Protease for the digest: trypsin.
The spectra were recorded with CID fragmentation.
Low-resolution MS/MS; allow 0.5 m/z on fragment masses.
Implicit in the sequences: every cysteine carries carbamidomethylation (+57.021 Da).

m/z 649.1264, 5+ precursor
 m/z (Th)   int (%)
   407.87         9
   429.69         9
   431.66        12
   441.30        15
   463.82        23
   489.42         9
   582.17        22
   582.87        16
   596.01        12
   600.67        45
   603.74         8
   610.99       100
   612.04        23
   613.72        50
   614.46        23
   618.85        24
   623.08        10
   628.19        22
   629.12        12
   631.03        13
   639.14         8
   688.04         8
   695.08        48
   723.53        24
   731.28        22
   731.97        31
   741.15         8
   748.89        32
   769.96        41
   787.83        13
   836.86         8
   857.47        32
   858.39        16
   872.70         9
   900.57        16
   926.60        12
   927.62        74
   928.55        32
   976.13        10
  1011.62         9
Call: not identified
Neutral mass: 3240.596 Da